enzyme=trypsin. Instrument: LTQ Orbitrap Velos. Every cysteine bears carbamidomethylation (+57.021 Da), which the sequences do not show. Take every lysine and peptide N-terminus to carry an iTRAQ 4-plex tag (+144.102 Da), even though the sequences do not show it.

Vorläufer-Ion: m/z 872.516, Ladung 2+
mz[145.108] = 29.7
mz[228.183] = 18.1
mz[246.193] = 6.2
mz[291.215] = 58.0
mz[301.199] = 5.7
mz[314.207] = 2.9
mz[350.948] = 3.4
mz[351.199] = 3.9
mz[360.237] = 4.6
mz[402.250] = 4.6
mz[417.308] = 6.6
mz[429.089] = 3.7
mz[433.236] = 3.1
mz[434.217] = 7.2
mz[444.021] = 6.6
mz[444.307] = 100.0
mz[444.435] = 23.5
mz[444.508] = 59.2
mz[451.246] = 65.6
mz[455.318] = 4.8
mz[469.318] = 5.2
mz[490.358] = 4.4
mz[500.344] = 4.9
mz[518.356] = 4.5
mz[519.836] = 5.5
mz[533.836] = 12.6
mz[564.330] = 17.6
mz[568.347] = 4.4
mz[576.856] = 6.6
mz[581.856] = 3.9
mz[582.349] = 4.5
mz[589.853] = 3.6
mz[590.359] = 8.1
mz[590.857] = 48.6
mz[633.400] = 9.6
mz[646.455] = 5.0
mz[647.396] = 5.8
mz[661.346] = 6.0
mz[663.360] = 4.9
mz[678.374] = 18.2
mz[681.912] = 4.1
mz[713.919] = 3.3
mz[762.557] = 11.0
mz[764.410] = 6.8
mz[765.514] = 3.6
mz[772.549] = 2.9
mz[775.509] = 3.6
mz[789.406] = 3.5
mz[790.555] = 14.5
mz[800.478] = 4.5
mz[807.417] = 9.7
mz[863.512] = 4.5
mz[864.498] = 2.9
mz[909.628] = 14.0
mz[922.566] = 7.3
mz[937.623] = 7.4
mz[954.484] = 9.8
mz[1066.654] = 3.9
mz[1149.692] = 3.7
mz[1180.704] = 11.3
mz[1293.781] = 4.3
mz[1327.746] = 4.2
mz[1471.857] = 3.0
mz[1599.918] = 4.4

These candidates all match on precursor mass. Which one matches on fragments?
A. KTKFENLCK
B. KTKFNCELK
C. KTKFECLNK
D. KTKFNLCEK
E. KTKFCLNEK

A

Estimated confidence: 0.99
Identified fragments: 451.246 y2 | 291.215 y1 | 590.857 b6 2+ | 145.108 whole tag | 678.374 y4 | 564.330 y3 | 790.555 b3 | 909.628 a4 | 533.836 b5 2+ | 1180.704 b6 | 762.557 a3 | 954.484 y6 | 807.417 y5 | 937.623 b4 | 434.217 y2-NH3 | 417.308 b1 | 661.346 y4-NH3 | 647.396 b7 2+ | 469.318 b4 2+ | 500.344 b2-H2O | 663.360 int(KFEN) | 863.512 precursor-H2O 2+ | 582.349 b6-NH3 2+ | 518.356 b2 | 490.358 a2 | 1293.781 b7 | 1327.746 y8 | 1066.654 b5 | 581.856 b6-H2O 2+ | 789.406 y5-H2O | 433.236 y2-H2O | 772.549 b3-H2O